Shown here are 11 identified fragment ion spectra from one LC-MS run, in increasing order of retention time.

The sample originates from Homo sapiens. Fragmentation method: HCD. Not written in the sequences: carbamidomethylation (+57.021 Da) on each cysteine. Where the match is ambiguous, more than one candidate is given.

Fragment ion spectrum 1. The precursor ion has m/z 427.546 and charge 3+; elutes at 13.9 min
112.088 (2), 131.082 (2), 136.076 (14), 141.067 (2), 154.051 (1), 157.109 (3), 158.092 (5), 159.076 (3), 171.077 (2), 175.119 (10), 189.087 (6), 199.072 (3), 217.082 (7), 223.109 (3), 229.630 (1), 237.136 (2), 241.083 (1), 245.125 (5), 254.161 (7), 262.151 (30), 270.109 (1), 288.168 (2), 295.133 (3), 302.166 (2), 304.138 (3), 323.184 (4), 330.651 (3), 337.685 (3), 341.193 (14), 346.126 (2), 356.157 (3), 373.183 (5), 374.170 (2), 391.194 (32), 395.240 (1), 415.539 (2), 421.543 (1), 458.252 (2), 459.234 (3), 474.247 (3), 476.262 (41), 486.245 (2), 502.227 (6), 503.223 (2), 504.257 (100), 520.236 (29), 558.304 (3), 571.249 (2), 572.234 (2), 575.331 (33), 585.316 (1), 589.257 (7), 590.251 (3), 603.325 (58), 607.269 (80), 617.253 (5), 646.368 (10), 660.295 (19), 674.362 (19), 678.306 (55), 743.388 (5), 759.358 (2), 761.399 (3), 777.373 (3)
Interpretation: RPSYVASEESR
Confidence: 0.99
Alternative assignments: none
Bond coverage: 9 of 10
Ion assignments: 112.09 [imm. R-17], 131.08 [internal-AS-28], 136.08 [imm. Y], 141.07 [internal-AS-18], 157.11 [y1-18], 158.09 [y1-17], 159.08 [internal-AS], 175.12 [y1], 189.09 [internal-SE-28], 199.07 [internal-SE-18], 217.08 [internal-SE], 237.14 [b2-17], 245.13 [y2-17], 254.16 [b2], 262.15 [y2], 295.13 [y5-18(2+)], 302.17 [b5(2+)], 304.14 [y5(2+)], 323.18 [b3-18], 330.65 [y6-18(2+)], 337.69 [b6(2+)], 341.19 [b3], 346.13 [internal-SEE], 373.18 [y3-18], 374.17 [y3-17], 391.19 [y3], 421.54 [precursor-18(3+)], 476.26 [a4], 486.25 [b4-18], 502.23 [y4-18], 504.26 [b4], 520.24 [y4], 575.33 [a5], 585.32 [b5-18], 589.26 [y5-18], 603.33 [b5], 607.27 [y5], 646.37 [a6], 660.30 [y6-18], 674.36 [b6], 678.31 [y6], 743.39 [b7-18], 759.36 [y7-18], 761.40 [b7], 777.37 [y7]

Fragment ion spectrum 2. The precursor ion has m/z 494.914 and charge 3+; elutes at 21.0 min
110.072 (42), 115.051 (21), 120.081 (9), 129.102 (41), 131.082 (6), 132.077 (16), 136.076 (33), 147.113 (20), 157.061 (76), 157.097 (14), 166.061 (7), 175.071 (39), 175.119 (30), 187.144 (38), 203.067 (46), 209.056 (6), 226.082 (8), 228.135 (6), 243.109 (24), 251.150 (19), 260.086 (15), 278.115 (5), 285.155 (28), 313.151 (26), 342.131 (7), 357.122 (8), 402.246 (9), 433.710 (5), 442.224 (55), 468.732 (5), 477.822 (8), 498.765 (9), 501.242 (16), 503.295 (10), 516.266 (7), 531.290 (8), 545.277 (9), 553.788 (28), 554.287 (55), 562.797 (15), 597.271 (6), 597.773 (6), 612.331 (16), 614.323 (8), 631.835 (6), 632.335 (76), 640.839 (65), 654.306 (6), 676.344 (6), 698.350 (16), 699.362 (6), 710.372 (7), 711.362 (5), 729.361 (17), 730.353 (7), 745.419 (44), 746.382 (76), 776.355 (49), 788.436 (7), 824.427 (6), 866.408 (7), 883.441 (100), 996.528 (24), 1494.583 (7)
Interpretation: SDGVQIHNTENIR
Confidence: 0.99
Alternative assignments: none
Bond coverage: 11 of 12
Ion assignments: 110.07 [imm. H], 129.10 [internal-GV-28], 157.10 [internal-GV], 175.07 [a2], 175.12 [y1], 203.07 [b2], 228.14 [internal-VQ], 251.15 [internal-IH], 260.09 [b3], 285.16 [internal-GVQ], 402.25 [y3], 433.71 [y7-17(2+)], 442.22 [y7(2+)], 498.77 [y8(2+)], 531.29 [y4], 553.79 [y9-18(2+)], 554.29 [y9-17(2+)], 562.80 [y9(2+)], 612.33 [y10(2+)], 614.32 [y5-18], 631.84 [y11-18(2+)], 632.34 [y5], 640.84 [y11(2+)], 698.35 [y12(2+)], 729.36 [y6-17], 746.38 [y6], 866.41 [y7-17], 883.44 [y7], 996.53 [y8]

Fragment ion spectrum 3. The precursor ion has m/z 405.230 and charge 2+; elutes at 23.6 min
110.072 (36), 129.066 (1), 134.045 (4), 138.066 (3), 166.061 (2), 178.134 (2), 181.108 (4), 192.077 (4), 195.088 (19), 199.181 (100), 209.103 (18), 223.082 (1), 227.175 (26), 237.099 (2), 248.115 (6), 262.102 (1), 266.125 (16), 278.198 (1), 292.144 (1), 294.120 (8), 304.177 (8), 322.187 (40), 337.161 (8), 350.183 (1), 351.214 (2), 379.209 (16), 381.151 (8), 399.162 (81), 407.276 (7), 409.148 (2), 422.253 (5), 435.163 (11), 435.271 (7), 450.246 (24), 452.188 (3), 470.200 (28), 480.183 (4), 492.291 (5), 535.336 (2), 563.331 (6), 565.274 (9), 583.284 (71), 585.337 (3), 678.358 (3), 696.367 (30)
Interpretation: LLLAHGAD
Confidence: 0.99
Alternative assignments: none
Bond coverage: 6 of 7
Ion assignments: 110.07 [imm. H], 129.07 [internal-GA], 134.05 [y1], 181.11 [internal-AH-28], 195.09 [internal-HG], 199.18 [a2], 209.10 [internal-AH], 227.18 [b2], 262.10 [y3], 266.13 [internal-AHG], 292.14 [y6(2+)], 322.19 [internal-LAH], 337.16 [internal-AHGA], 379.21 [internal-LAHG], 381.15 [y4-18], 399.16 [y4], 435.27 [internal-LLAH], 452.19 [y5-18], 470.20 [y5], 565.27 [y6-18], 583.28 [y6], 678.36 [y7-18], 696.37 [y7]

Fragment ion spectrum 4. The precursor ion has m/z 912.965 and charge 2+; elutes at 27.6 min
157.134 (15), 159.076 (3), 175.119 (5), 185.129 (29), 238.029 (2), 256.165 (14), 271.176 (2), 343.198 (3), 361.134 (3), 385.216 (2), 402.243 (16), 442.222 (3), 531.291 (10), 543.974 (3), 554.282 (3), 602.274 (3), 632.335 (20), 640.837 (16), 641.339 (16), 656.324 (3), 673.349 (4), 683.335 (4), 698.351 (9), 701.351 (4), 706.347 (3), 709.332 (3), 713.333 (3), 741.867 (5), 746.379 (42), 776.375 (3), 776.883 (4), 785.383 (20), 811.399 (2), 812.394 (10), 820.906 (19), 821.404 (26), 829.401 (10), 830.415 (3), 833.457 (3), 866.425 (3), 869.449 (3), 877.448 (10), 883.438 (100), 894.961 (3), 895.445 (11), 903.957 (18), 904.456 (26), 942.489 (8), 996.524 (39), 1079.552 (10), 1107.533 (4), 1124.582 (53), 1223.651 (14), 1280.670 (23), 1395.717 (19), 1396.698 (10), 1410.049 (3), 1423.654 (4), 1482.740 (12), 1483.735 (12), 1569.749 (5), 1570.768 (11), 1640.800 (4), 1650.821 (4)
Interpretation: ALASSDGVQIHNTENIR
Confidence: 0.99
Alternative assignments: none
Bond coverage: 15 of 16
Ion assignments: 157.13 [a2], 159.08 [internal-AS], 175.12 [y1], 185.13 [b2], 256.17 [b3], 271.18 [y2-17], 343.20 [b4], 361.13 [internal-ASSD], 385.22 [y3-17], 402.24 [y3], 531.29 [y4], 554.28 [y9-17(2+)], 602.27 [b7], 632.34 [y5], 640.84 [y11(2+)], 641.34 [y11(2+)+i], 673.35 [a8], 683.34 [b8-18], 698.35 [y12(2+)], 701.35 [b8], 741.87 [y13(2+)], 746.38 [y6], 776.38 [y14-18(2+)], 776.88 [y14-17(2+)], 785.38 [y14(2+)], 811.40 [b9-18], 820.91 [y15(2+)], 821.40 [y15(2+)+i], 829.40 [b9], 866.43 [y7-17], 877.45 [y16(2+)], 883.44 [y7], 903.96 [precursor-18(2+)], 904.46 [precursor-17(2+)], 942.49 [b10], 996.52 [y8], 1079.55 [b11], 1124.58 [y9], 1223.65 [y10], 1280.67 [y11], 1395.72 [y12], 1482.74 [y13], 1483.74 [y13+i], 1569.75 [y14], 1640.80 [y15], 1650.82 [b16]

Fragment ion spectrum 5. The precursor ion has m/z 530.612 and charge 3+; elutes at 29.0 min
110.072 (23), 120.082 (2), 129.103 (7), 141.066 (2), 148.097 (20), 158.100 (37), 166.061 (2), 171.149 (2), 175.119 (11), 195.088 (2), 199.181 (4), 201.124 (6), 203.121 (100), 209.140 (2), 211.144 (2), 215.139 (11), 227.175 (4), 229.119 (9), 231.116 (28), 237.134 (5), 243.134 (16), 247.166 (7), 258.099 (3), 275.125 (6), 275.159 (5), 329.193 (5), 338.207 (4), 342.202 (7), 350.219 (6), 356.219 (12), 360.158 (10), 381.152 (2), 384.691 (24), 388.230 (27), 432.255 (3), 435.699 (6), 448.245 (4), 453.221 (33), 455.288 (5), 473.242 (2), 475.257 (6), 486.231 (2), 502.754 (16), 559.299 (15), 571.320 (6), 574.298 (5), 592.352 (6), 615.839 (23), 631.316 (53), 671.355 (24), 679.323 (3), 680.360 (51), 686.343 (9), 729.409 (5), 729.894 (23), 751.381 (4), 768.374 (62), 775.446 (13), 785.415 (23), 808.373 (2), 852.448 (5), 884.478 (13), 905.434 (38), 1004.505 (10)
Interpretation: MVELLVHHGADVNR
Confidence: 0.99
Alternative assignments: none
Bond coverage: 11 of 13
Ion assignments: 110.07 [imm. H], 175.12 [y1], 195.09 [internal-HG], 199.18 [internal-LL-28], 201.12 [internal-VE-28], 203.12 [a2], 209.14 [internal-VH-28], 215.14 [internal-EL-28], 227.18 [internal-LL], 229.12 [internal-VE], 231.12 [b2], 237.13 [internal-VH], 243.13 [internal-EL], 275.13 [internal-HH], 338.21 [internal-ELL-18], 342.20 [internal-VEL], 350.22 [internal-LVH], 356.22 [internal-ELL], 360.16 [b3], 381.15 [internal-HGAD], 384.69 [y7(2+)], 388.23 [y3], 453.22 [y8(2+)], 455.29 [internal-VELL], 473.24 [b4], 486.23 [y4-17], 502.75 [y9(2+)], 559.30 [y10(2+)], 574.30 [y5], 615.84 [y11(2+)], 631.32 [y6], 671.36 [y12-18(2+)], 680.36 [y12(2+)], 729.89 [y13(2+)], 768.37 [y7], 905.43 [y8], 1004.51 [y9]

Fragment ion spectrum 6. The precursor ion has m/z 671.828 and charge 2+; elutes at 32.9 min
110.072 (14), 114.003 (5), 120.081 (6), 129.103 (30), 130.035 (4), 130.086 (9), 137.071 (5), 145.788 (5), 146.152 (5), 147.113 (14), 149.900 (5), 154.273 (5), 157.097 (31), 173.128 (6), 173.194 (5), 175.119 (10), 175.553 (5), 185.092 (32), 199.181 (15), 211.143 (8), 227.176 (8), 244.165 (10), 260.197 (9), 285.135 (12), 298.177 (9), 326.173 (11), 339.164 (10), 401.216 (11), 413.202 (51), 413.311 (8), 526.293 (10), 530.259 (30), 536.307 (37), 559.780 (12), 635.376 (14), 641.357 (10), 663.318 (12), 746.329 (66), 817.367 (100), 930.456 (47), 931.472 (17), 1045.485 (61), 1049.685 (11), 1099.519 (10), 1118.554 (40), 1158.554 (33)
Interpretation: SPLDLASEEPER
Confidence: 0.99
Alternative assignments: none
Bond coverage: 8 of 11
Ion assignments: 157.10 [a2], 175.12 [y1], 185.09 [b2], 211.14 [internal-PL], 298.18 [b3], 326.17 [internal-PLD], 401.22 [y3], 413.20 [b4], 526.29 [b5], 530.26 [y4], 663.32 [precursor-17(2+)], 746.33 [y6], 817.37 [y7], 930.46 [y8], 1045.49 [y9], 1158.55 [y10]

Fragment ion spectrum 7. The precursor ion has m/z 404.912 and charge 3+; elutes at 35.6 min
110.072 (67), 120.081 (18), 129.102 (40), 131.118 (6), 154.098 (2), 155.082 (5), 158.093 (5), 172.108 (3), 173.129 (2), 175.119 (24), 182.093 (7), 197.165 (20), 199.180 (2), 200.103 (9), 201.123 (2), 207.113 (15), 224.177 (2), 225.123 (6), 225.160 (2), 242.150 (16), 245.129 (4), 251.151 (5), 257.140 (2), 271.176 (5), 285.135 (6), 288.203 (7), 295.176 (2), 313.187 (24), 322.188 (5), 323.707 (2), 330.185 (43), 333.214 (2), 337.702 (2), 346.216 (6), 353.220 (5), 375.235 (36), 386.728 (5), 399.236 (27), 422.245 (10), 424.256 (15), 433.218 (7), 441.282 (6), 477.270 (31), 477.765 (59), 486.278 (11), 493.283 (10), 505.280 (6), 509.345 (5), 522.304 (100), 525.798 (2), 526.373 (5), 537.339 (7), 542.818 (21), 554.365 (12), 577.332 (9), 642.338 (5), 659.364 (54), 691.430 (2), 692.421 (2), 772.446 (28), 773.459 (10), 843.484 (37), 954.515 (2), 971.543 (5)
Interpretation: KIQALHFSLR
Confidence: 0.99
Alternative assignments: none
Bond coverage: 9 of 9
Ion assignments: 110.07 [imm. H], 120.08 [imm. F], 158.09 [y1-17], 172.11 [internal-QA-28], 173.13 [internal-SL-28], 175.12 [y1], 200.10 [internal-QA], 201.12 [internal-SL], 224.18 [b2-18], 225.16 [b2-17], 242.15 [internal-IQ], 251.15 [internal-LH], 257.14 [internal-HF-28], 271.18 [y2-17], 285.14 [internal-HF], 288.20 [y2], 313.19 [internal-IQA], 322.19 [internal-ALH], 330.19 [y5(2+)], 337.70 [b6-17(2+)], 346.22 [b6(2+)], 353.22 [b3-17], 375.24 [y3], 386.73 [y6(2+)], 399.24 [precursor-17(3+)], 422.25 [y7(2+)], 424.26 [b4-17], 441.28 [b4], 477.27 [y8-18(2+)], 477.77 [y8-17(2+)], 486.28 [y8(2+)], 505.28 [y4-17], 522.30 [y4], 526.37 [a5], 537.34 [b5-17], 542.82 [y9(2+)], 554.37 [b5], 642.34 [y5-17], 659.36 [y5], 691.43 [b6], 772.45 [y6], 843.48 [y7], 954.52 [y8-17], 971.54 [y8]

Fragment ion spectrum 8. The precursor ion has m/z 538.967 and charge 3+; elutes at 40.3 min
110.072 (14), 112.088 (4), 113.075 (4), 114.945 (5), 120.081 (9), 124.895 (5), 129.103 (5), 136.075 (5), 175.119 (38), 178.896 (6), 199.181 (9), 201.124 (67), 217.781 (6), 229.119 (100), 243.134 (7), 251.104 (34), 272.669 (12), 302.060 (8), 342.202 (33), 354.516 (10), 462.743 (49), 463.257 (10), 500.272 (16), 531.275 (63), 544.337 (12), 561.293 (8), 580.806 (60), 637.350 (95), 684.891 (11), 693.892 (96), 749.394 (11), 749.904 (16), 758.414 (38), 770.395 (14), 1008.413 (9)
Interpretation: VELLVHHGADVNRR
Confidence: 0.99
Alternative assignments: none
Bond coverage: 8 of 13
Ion assignments: 110.07 [imm. H], 112.09 [imm. R-17], 175.12 [y1], 201.12 [a2], 229.12 [b2], 243.13 [internal-EL], 272.67 [y4(2+)], 342.20 [b3], 462.74 [y8(2+)], 531.28 [y9(2+)], 544.34 [y4], 580.81 [y10(2+)], 637.35 [y11(2+)], 684.89 [y12-18(2+)], 693.89 [y12(2+)], 749.90 [y13-17(2+)], 758.41 [y13(2+)], 770.40 [y7-17]

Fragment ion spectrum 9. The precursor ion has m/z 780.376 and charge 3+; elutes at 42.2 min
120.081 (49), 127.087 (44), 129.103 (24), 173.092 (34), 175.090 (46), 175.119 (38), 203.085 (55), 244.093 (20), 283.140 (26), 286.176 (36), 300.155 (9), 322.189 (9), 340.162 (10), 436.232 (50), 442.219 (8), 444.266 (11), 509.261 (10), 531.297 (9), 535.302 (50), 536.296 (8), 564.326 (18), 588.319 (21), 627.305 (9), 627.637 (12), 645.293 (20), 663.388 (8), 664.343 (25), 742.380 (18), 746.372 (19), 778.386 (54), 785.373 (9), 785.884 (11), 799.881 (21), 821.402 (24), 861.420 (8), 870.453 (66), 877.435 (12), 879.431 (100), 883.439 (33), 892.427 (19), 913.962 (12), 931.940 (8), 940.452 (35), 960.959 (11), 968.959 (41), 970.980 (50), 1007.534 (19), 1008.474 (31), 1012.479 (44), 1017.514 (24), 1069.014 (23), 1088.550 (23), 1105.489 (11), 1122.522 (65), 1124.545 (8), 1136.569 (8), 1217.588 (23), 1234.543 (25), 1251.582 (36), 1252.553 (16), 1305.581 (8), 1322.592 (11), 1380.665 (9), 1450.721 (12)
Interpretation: KAMLSGPGQFAENETNEVNFR
Confidence: 0.99
Alternative assignments: none
Bond coverage: 15 of 20
Ion assignments: 120.08 [imm. F], 175.09 [internal-AM-28], 175.12 [y1], 203.09 [internal-AM], 244.09 [internal-EN], 283.14 [internal-PGQ], 322.19 [y2], 340.16 [internal-GPGQ], 436.23 [y3], 444.27 [b4], 509.26 [b10(2+)], 531.30 [b5], 535.30 [y4], 588.32 [b6], 664.34 [y5], 778.39 [y6], 861.42 [y7-18], 870.45 [b9], 879.43 [y7], 1008.47 [y8], 1017.51 [b10], 1088.55 [b11], 1105.49 [y9-17], 1122.52 [y9], 1217.59 [b12], 1234.54 [y10-17], 1251.58 [y10], 1305.58 [y11-17], 1322.59 [y11]

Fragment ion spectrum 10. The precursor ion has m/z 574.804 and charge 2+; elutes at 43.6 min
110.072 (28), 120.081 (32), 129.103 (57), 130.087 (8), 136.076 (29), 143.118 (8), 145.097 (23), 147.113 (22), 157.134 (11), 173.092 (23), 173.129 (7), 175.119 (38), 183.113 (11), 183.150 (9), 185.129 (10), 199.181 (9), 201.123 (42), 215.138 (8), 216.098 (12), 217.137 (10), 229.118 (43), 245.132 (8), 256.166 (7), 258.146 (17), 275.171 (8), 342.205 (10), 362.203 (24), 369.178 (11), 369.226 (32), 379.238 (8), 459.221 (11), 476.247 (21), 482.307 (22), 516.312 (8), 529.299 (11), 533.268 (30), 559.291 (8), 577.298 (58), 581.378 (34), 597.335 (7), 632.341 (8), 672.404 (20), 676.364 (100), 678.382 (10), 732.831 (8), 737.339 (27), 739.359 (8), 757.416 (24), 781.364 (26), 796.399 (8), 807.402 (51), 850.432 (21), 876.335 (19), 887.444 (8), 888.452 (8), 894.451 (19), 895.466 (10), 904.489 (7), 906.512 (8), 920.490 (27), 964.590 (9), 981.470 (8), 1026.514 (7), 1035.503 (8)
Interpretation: LDLMVTNSQK
Confidence: 0.99
Alternative assignments: none
Bond coverage: 9 of 9
Ion assignments: 129.10 [y1-18], 130.09 [y1-17], 147.11 [y1], 201.12 [a2], 229.12 [b2], 258.15 [y2-17], 275.17 [y2], 342.21 [b3], 362.20 [y3], 459.22 [y4-17], 476.25 [y4], 559.29 [y5-18], 577.30 [y5], 676.36 [y6], 807.40 [y7], 920.49 [y8], 1035.50 [y9]

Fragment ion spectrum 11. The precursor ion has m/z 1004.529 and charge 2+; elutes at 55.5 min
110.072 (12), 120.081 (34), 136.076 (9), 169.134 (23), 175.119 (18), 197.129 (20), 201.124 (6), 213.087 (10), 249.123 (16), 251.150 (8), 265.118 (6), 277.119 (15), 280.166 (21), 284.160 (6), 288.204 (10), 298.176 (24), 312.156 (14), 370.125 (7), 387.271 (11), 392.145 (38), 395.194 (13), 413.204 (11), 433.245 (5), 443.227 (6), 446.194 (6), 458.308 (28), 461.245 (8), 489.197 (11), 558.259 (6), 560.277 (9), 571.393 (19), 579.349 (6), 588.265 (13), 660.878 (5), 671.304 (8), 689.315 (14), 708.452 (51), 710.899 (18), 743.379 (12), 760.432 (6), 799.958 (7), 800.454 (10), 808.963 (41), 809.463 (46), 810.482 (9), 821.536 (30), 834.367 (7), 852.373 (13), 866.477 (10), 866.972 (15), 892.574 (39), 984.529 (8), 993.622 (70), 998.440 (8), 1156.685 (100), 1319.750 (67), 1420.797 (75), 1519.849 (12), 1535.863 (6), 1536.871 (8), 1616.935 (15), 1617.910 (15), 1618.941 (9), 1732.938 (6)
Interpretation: FEDPVTYYTALHIAVLR
Confidence: 0.99
Alternative assignments: none
Bond coverage: 15 of 16
Ion assignments: 110.07 [imm. H], 120.08 [imm. F], 136.08 [imm. Y], 169.13 [internal-PV-28], 175.12 [y1], 197.13 [internal-PV], 201.12 [internal-VT], 213.09 [internal-DP], 249.12 [a2], 251.15 [internal-LH], 265.12 [internal-TY], 277.12 [b2], 280.17 [internal-PVT-18], 288.20 [y2], 298.18 [internal-PVT], 312.16 [internal-DPV], 387.27 [y3], 392.15 [b3], 413.20 [internal-DPVT], 458.31 [y4], 489.20 [b4], 571.39 [y5], 588.27 [b5], 671.30 [b6-18], 689.32 [b6], 708.45 [y6], 710.90 [y12(2+)], 760.43 [y13(2+)], 799.96 [y14-18(2+)], 800.45 [y14-17(2+)], 808.96 [y14(2+)], 809.46 [y14(2+)+i], 821.54 [y7], 834.37 [b7-18], 852.37 [b7], 866.48 [y15(2+)], 866.97 [y15(2+)+i], 892.57 [y8], 993.62 [y9], 1156.69 [y10], 1319.75 [y11], 1420.80 [y12]